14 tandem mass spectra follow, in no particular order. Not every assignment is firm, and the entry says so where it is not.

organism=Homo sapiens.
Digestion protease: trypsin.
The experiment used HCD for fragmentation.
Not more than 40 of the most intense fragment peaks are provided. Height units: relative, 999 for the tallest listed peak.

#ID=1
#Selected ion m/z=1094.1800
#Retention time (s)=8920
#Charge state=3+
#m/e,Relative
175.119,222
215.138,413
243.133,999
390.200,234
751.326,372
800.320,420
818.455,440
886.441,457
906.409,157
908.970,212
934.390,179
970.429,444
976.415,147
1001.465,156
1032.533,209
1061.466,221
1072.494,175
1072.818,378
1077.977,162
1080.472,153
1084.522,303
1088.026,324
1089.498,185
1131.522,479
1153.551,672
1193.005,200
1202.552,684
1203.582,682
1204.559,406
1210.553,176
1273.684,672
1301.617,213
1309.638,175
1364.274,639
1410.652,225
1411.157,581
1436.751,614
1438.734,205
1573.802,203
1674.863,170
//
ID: LEFAN(+0.98)GGWVMNDEAATHYGAIVDQMTLGLR
Chance of being right: 90%
Protein: Lysosomal alpha-mannosidase (MAN2B1, O00754)
Annotated peaks:
| m/z | ion |
|---|---|
| 243.133 | b(2) |
| 1153.551 | y(21)^2 |
| 1273.684 | y(12) |
| 1436.751 | y(13) |
| 1411.157 | y(26)^2 M+1 |
| 818.455 | y(7) |
| 215.138 | a(2) |
| 1088.026 | y(20)^2 |
| 390.200 | b(3) |
| 1410.652 | y(26)^2 |
| 175.119 | y(1) |
| 908.970 | y(17)^2 |
| 1032.533 | y(9) |
| 1573.802 | y(14) |
| 1674.863 | y(15) |

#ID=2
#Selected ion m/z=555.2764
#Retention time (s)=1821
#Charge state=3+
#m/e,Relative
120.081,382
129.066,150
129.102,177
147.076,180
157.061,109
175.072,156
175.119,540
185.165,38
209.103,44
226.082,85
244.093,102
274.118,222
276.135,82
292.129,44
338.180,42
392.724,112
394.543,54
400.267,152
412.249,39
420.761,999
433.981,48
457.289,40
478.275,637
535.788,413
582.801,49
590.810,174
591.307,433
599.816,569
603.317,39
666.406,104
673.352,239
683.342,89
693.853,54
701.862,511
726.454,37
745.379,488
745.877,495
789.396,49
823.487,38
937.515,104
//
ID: SSSGFQDDGGLGRPKR
Chance of being right: 99%
Protein: Cancer/testis antigen 55 (CT55, Q8WUE5)
Annotated peaks:
| m/z | ion |
|---|---|
| 420.761 | y(8)^2 |
| 478.275 | y(9)^2 |
| 599.816 | y(11)^2 |
| 175.119 | y(1) |
| 701.862 | y(13)^2 |
| 745.877 | y(14)^2 M+1 |
| 745.379 | y(14)^2 |
| 591.307 | y(11)-NH3^2 |
| 535.788 | y(10)^2 |
| 120.081 | imm F |
| 673.352 | y(12)^2 |
| 274.118 | SGF-H2O internal |
| 147.076 | a(2) |
| 590.810 | y(11)-H2O^2 |
| 175.072 | b(2) |
| 400.267 | y(3) |
| 157.061 | b(2)-H2O |
| 244.093 | b(3)-H2O |
| 276.135 | FQ internal |
| 292.129 | SGF internal |
| 412.249 | y(8)-NH3^2 |
| 823.487 | y(8)-NH3 |

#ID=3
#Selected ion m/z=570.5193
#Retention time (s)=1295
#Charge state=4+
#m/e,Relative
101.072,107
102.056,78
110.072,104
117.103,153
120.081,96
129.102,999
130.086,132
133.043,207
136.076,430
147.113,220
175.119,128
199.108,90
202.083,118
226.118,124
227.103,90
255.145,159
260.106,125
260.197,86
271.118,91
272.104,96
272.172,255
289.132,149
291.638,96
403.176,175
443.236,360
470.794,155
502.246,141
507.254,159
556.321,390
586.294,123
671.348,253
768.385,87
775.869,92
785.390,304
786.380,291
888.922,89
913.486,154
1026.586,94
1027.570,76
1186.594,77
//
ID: VC(+57.02)KN(+0.98)PESNYC(+57.02)LKNDLGNPR
Chance of being right: 80%
Other possibilities: VC(+57.02)KNPESNYC(+57.02)LKNDLGNPR with an M+1 precursor [10%]; VC(+57.02)KNPESN(+0.98)YC(+57.02)LKNDLGNPR [5%]
Protein: All-trans-retinol dehydrogenase [NAD(+)] ADH1B (ADH1B, P00325)
Annotated peaks (best match):
| m/z | ion |
|---|---|
| 136.076 | imm Y |
| 556.321 | y(5) |
| 443.236 | y(4) |
| 785.390 | y(7) |
| 272.172 | y(2) |
| 671.348 | y(6) |
| 133.043 | imm C(cam) |
| 255.145 | y(2)-NH3 |
| 913.486 | y(8) |
| 289.132 | C(+57.02)K internal |
| 175.119 | y(1) |
| 260.106 | b(2) |
| 202.083 | SN internal |
| 291.638 | b(5)-H2O^2 |
| 775.869 | y(13)^2 |
| 199.108 | PE-CO internal |
| 227.103 | PE internal |
| 888.922 | y(15)^2 |
| 102.056 | imm E |
| 1186.594 | y(10) |

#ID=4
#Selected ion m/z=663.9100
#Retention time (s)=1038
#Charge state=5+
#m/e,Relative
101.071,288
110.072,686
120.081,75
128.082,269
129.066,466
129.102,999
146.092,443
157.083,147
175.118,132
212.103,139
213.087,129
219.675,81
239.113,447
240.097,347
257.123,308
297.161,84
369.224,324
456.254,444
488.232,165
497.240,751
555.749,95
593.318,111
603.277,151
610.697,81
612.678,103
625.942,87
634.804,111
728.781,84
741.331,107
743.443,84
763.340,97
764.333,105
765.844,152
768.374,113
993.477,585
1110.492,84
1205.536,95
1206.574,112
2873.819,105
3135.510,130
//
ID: QQPPNSFSQQHSETQGAEKPDPESSHSPPR with an M+1 precursor
Chance of being right: 90%
Protein: Ubiquinone biosynthesis protein COQ9, mitochondrial (COQ9, O75208)
Annotated peaks:
| m/z | ion |
|---|---|
| 497.240 | y(9)^2 |
| 110.072 | imm H |
| 993.477 | y(9) |
| 129.066 | GA internal |
| 239.113 | b(2)-H2O |
| 456.254 | y(4) |
| 240.097 | b(2)-NH3 |
| 369.224 | y(3) |
| 257.123 | b(2) |
| 101.071 | a(1) |
| 488.232 | y(13)^3 |
| 603.277 | y(11)^2 |
| 212.103 | PN internal |
| 175.118 | y(1) |
| 213.087 | PD internal |
| 593.318 | y(5) |
| 1205.536 | y(11) |
| 297.161 | y(5)^2 |
| 120.081 | imm F |

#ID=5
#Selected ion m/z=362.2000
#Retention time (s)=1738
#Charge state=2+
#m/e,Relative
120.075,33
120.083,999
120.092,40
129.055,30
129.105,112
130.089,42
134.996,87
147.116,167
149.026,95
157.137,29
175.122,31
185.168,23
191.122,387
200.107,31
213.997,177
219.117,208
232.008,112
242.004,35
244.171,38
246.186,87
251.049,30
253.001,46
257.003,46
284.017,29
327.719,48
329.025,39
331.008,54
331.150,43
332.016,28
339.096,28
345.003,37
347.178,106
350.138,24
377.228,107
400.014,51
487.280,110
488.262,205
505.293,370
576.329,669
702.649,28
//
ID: FAQMVK
Chance of being right: 99%
Protein: Signal recognition particle subunit SRP54 (SRP54, P61011)
Annotated peaks:
| m/z | ion |
|---|---|
| 120.083 | imm F |
| 576.329 | y(5) |
| 191.122 | a(2) |
| 505.293 | y(4) |
| 219.117 | b(2) |
| 488.262 | y(4)-NH3 |
| 147.116 | y(1) |
| 129.105 | y(1)-H2O |
| 487.280 | y(4)-H2O |
| 377.228 | y(3) |
| 347.178 | b(3) |
| 246.186 | y(2) |
| 331.150 | AQM internal |
| 130.089 | y(1)-NH3 |
| 200.107 | AQ internal |

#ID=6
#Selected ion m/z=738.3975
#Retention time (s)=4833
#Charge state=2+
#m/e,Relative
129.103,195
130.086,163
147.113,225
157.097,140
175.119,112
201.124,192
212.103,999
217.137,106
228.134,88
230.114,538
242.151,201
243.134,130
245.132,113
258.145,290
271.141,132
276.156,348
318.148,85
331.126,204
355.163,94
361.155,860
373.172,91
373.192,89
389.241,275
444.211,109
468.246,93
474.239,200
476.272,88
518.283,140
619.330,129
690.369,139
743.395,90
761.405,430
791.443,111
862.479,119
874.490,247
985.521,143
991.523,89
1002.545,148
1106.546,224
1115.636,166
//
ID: (+43.01)-SVMLQIAATELEK
Chance of being right: 99%
Protein: Troponin I, fast skeletal muscle (TNNI2, P48788)
Annotated peaks:
| m/z | ion |
|---|---|
| 212.103 | b(2)-H2O |
| 361.155 | b(3) |
| 230.114 | b(2) |
| 761.405 | y(7) |
| 276.156 | y(2) |
| 258.145 | y(2)-H2O |
| 389.241 | y(3) |
| 874.490 | y(8) |
| 147.113 | y(1) |
| 242.151 | LQ internal |
| 474.239 | b(4) |
| 129.103 | y(1)-H2O |
| 1115.636 | y(10) |
| 130.086 | y(1)-NH3 |
| 1002.545 | y(9) |
| 985.521 | y(9)-NH3 |
| 518.283 | y(4) |
| 690.369 | y(6) |
| 243.134 | EL internal |
| 619.330 | y(5) |
| 245.132 | ML internal |
| 217.137 | ML-CO internal |
| 373.172 | AATE internal |
| 743.395 | y(7)-H2O |
| 373.192 | MLQ internal |

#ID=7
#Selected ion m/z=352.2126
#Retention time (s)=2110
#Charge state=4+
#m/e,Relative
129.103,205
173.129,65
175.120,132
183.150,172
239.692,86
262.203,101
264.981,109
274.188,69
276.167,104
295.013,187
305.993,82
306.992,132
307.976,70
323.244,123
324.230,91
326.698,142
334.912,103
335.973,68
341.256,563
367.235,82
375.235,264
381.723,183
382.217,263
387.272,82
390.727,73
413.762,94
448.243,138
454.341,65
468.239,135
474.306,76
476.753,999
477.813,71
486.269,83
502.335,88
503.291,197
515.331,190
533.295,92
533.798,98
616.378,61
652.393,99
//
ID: KLVLGDQHQLVR
Chance of being right: 99%
Protein: Cation channel sperm-associated protein 2 (CATSPER2, Q96P56)
Annotated peaks:
| m/z | ion |
|---|---|
| 476.753 | y(8)^2 |
| 341.256 | b(3) |
| 382.217 | y(6)-NH3^2 |
| 515.331 | y(4) |
| 326.698 | y(5)^2 |
| 448.243 | y(7)^2 |
| 468.239 | y(8)-NH3^2 |
| 175.120 | y(1) |
| 323.244 | b(3)-H2O |
| 652.393 | y(5) |
| 533.798 | y(9)^2 M+1 |
| 533.295 | y(9)^2 |
| 324.230 | b(3)-NH3 |
| 387.272 | y(3) |
| 390.727 | y(6)^2 |
| 274.188 | y(2) |
| 454.341 | b(4) |

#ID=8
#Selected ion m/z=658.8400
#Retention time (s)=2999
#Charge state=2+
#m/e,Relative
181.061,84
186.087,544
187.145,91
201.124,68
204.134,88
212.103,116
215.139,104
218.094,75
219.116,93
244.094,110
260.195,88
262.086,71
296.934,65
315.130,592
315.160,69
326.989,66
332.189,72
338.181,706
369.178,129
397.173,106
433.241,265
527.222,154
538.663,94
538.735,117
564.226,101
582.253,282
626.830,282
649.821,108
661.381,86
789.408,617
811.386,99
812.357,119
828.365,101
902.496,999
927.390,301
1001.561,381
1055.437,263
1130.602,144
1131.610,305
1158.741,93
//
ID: ANEVLENLTQGK with an M+1 precursor
Chance of being right: 90%
Protein: Trafficking protein particle complex subunit 11 (TRAPPC11, Q7Z392)
Annotated peaks:
| m/z | ion |
|---|---|
| 902.496 | y(8) |
| 789.408 | y(7) |
| 315.130 | b(3) |
| 186.087 | b(2) |
| 1001.561 | y(9) |
| 1131.610 | y(10) M+1 |
| 433.241 | y(4) |
| 1130.602 | y(10) |
| 244.094 | NE internal |
| 397.173 | b(4)-NH3 |
| 215.139 | LT internal |
| 187.145 | LT-CO internal |
| 204.134 | y(2) |
| 332.189 | y(3) |

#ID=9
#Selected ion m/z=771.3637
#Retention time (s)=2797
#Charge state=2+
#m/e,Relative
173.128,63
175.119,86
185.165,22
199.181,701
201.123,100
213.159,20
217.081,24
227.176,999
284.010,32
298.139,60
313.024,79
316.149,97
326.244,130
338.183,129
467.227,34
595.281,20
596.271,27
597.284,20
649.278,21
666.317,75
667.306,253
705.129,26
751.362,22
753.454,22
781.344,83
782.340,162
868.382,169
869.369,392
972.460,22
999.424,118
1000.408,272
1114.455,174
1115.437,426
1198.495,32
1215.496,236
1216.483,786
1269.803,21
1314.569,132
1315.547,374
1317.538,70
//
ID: LLVTDMSDAEQ(+0.98)YR
Chance of being right: 99%
Protein: Histone acetyltransferase type B catalytic subunit (HAT1, O14929)
Annotated peaks:
| m/z | ion |
|---|---|
| 227.176 | b(2) |
| 1216.483 | y(10) |
| 199.181 | a(2) |
| 1115.437 | y(9) |
| 869.369 | y(7) |
| 1315.547 | y(11) |
| 1000.408 | y(8) |
| 667.306 | y(5) |
| 782.340 | y(6) |
| 326.244 | b(3) |
| 338.183 | y(2) |
| 201.123 | VT internal |
| 316.149 | VTD internal |
| 175.119 | y(1) |
| 173.128 | VT-CO internal |
| 298.139 | VTD-H2O internal |
| 467.227 | y(3) |
| 596.271 | y(4) |
| 217.081 | TD internal |
| 185.165 | LV-CO internal |
| 649.278 | y(11)-H2O^2 |
| 213.159 | LV internal |

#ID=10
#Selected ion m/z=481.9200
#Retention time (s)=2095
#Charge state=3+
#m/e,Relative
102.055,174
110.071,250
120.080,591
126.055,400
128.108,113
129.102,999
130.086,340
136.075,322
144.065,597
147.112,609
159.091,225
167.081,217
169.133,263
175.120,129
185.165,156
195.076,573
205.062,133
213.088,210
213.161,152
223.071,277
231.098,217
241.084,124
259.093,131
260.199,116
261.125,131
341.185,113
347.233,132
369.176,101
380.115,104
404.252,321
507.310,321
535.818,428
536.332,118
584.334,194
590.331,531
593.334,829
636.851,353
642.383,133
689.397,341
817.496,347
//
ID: (+43.01)-ESNGPVKVWGSIK
Chance of being right: 90%
Protein: Superoxide dismutase [Cu-Zn] (SOD1, P00441)
Annotated peaks:
| m/z | ion |
|---|---|
| 129.102 | y(1)-H2O |
| 147.112 | y(1) |
| 590.331 | y(5) |
| 535.818 | y(10)^2 |
| 817.496 | y(7) |
| 689.397 | y(6) |
| 130.086 | y(1)-NH3 |
| 404.252 | y(4) |
| 507.310 | y(9)^2 |
| 159.091 | imm W |
| 584.334 | y(11)-NH3^2 |
| 102.055 | imm E |
| 347.233 | y(3) |
| 260.199 | y(2) |
| 369.176 | b(7)-H2O^2 |

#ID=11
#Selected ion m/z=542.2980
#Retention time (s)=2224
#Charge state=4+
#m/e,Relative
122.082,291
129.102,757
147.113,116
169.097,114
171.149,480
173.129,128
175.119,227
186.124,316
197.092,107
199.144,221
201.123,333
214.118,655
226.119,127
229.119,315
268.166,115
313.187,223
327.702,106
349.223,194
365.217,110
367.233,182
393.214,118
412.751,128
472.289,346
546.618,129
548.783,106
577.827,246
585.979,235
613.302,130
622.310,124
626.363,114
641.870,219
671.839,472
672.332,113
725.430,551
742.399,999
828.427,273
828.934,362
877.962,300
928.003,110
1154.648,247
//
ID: VGQKVNVVVEEDKPHYGLR
Chance of being right: 90%
Protein: Cancer/testis antigen 55 (CT55, Q8WUE5)
Annotated peaks:
| m/z | ion |
|---|---|
| 742.399 | y(6) |
| 129.102 | a(2) |
| 725.430 | b(7) |
| 671.839 | y(11)^2 |
| 175.119 | y(1) |
| 313.187 | VNV internal |
| 613.302 | y(10)-H2O^2 |
| 412.751 | b(8)^2 |
| 622.310 | y(10)^2 |
| 626.363 | b(6) |
| 548.783 | y(9)-H2O^2 |

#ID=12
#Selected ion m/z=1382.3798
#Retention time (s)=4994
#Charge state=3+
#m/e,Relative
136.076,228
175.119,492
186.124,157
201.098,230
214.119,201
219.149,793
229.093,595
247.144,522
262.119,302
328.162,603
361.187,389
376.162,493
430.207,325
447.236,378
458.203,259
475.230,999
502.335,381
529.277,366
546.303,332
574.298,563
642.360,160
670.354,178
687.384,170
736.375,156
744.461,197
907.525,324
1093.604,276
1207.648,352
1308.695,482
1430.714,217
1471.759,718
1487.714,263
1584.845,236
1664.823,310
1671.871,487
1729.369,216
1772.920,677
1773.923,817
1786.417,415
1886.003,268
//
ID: VFNNVLLQQTQHLDSHGEPTITSLYTNWYLETLLR with an M+1 precursor
Chance of being right: 90%
Protein: Nck-associated protein 1 (NCKAP1, Q9Y2A7)
Annotated peaks:
| m/z | ion |
|---|---|
| 475.230 | b(4) |
| 1773.923 | y(14) M+1 |
| 219.149 | a(2) |
| 1471.759 | y(11) |
| 1772.920 | y(14) |
| 328.162 | NNV internal |
| 229.093 | NN internal |
| 574.298 | b(5) |
| 247.144 | b(2) |
| 376.162 | FNN internal |
| 175.119 | y(1) |
| 1671.871 | y(13) |
| 1308.695 | y(10) |
| 361.187 | b(3) |
| 502.335 | y(4) |
| 447.236 | a(4) |
| 1207.648 | y(9) |
| 546.303 | a(5) |
| 907.525 | y(7) |
| 262.119 | FN internal |
| 1093.604 | y(8) |
| 1886.003 | y(15) |
| 458.203 | b(4)-NH3 |
| 1584.845 | y(12) |
| 201.098 | NN-CO internal |
| 136.076 | imm Y |
| 1729.369 | y(29)^2 |
| 214.119 | NV internal |
| 744.461 | y(6) |
| 670.354 | b(6)-NH3 |
| 687.384 | b(6) |
| 186.124 | NV-CO internal |

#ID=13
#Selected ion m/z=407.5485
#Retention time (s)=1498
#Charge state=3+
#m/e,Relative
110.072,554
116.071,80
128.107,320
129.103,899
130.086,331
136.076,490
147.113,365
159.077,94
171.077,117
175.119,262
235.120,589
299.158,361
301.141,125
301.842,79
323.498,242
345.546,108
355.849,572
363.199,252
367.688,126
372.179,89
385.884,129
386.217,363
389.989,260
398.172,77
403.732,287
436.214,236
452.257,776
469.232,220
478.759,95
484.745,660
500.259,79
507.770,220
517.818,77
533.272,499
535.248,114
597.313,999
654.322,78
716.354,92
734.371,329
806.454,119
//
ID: (+42.01)-IPPHHPHTSR
Chance of being right: 99%
Protein: Proteasome inhibitor PI31 subunit (PSMF1, Q92530)
Annotated peaks:
| m/z | ion |
|---|---|
| 597.313 | y(5) |
| 484.745 | y(8)^2 |
| 235.120 | PH internal |
| 355.849 | y(9)^3 |
| 110.072 | imm H |
| 533.272 | y(9)^2 |
| 299.158 | y(5)^2 |
| 734.371 | y(6) |
| 128.107 | a(1) |
| 175.119 | y(1) |
| 363.199 | y(3) |
| 323.498 | y(8)^3 |
| 436.214 | y(7)^2 |
| 469.232 | PPHH internal |
| 367.688 | y(6)^2 |
| 716.354 | y(6)-H2O |
| 372.179 | PHH internal |
| 500.259 | y(4) |

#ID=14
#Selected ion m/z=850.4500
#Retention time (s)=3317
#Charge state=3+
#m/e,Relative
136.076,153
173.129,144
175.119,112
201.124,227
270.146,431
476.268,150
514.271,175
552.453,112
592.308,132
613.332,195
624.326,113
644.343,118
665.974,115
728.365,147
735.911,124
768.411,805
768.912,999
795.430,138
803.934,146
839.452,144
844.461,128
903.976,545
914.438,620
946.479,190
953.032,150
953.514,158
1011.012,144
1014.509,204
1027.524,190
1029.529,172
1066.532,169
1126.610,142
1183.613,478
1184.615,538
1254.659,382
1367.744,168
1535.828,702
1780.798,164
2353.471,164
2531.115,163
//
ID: LSSLQDVQ(+0.98)AAPALAGVLWDHLSEK
Chance of being right: 99%
Protein: Serine/threonine-protein kinase 32C (STK32C, Q86UX6)
Annotated peaks:
| m/z | ion |
|---|---|
| 768.912 | y(14)^2 M+1 |
| 768.411 | y(14)^2 |
| 1535.828 | y(14) |
| 914.438 | y(7) |
| 903.976 | y(17)^2 |
| 1184.615 | y(10) M+1 |
| 1183.613 | y(10) |
| 270.146 | b(3)-H2O |
| 1254.659 | y(11) |
| 201.124 | b(2) |
| 1014.509 | b(10) |
| 613.332 | y(5) |
| 1027.524 | y(8) |
| 514.271 | y(8)^2 |
| 1066.532 | y(20)-NH3^2 |
| 1367.744 | y(12) |
| 953.514 | y(18)^2 |
| 476.268 | y(4) |
| 728.365 | y(6) |
| 803.934 | y(15)^2 |
| 173.129 | a(2) |
| 839.452 | y(16)^2 |
| 1011.012 | y(19)^2 |
| 1126.610 | y(9) |
| 795.430 | y(15)-NH3^2 |
| 592.308 | y(10)^2 |